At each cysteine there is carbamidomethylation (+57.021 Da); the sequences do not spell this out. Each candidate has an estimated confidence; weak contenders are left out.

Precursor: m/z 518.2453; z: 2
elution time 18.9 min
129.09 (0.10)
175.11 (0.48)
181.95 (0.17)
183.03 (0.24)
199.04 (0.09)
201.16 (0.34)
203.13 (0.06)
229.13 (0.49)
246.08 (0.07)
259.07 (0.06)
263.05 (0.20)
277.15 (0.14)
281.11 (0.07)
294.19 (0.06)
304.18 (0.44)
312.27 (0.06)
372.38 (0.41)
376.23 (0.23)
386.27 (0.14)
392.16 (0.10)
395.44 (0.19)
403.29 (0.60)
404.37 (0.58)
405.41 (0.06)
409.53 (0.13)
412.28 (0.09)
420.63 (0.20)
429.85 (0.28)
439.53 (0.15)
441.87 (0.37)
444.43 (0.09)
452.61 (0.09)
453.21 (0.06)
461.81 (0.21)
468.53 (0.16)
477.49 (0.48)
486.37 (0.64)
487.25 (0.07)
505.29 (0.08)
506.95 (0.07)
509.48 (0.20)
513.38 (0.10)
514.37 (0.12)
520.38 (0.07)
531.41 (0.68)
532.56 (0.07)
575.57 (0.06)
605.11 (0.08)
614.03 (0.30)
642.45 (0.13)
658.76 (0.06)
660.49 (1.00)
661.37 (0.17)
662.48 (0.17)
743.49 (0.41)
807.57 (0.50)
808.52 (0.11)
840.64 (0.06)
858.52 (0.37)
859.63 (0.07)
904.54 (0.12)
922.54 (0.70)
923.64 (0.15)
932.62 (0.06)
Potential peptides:
  IDM[Oxidation]EQVER | 99%
Modified residues: oxidation on M3
Formula: C41H70N12O17S
Intensity explained: 49%
Protein match: Serine hydroxymethyltransferase (glyA, A9VYW6)
Residues: 166-173
Organism: Methylorubrum extorquens
Stretches of unproven order: none
Peaks accounted for:
y1 +R	175.11
y2 +E	304.18
y3 +V	403.29
y4 +Q	531.41
y5 +E	660.49
y6 +M[Oxidation]	807.57
y7 +D	922.54
y7++	461.81
b2 +ID	229.13
b3 +M[Oxidation]	376.23
b4 +E	505.29
y3-NH3	386.27
y4-H2O	513.38
y4-NH3	514.37
y5-H2O	642.45
y7-H2O	904.54
a2	201.16
p-H2O++	509.48
y4 isotope	532.56
y5 isotope	661.37
y6 isotope	808.52
y7 isotope	923.64

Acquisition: Species of origin: Methylorubrum extorquens PA1. Conditions of this sample: strain: PA1; material: bacterial cells. Proteins were subjected to digestion with trypsin. The instrument was Orbitrap Fusion, and the fragmentation method was HCD. Fragment tolerance: 0.5 m/z.